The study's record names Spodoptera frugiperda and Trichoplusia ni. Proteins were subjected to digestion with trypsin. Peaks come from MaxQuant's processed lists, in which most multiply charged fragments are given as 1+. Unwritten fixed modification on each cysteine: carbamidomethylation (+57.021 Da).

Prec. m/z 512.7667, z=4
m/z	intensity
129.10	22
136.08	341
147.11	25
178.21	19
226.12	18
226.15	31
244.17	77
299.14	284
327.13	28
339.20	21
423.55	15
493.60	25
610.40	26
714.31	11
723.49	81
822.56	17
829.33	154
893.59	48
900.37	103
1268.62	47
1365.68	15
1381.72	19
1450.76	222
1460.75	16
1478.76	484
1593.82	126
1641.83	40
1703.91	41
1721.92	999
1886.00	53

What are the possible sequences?
YYPSRDEEDAVIRPLPK
Certainty: near certain

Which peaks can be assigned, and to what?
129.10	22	y(1)-H2O
136.08	341	imm(Y)
147.11	25	y(1)
178.21	19	unassigned
226.12	18	unassigned
226.15	31	y(2)-H2O
244.17	77	y(2)
299.14	284	a(2)
327.13	28	b(2)
339.20	21	unassigned
423.55	15	unassigned
493.60	25	unassigned
610.40	26	y(5)
714.31	11	internal PSRDEE
723.49	81	y(6)
822.56	17	y(7)
829.33	154	unassigned
893.59	48	y(8)
900.37	103	unassigned
1268.62	47	unassigned
1365.68	15	unassigned
1381.72	19	y(12)
1450.76	222	unassigned
1460.75	16	unassigned
1478.76	484	unassigned
1593.82	126	unassigned
1641.83	40	unassigned
1703.91	41	y(15)-H2O
1721.92	999	y(15)
1886.00	53	unassigned

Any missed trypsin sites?
1; cleavage was missed after R5.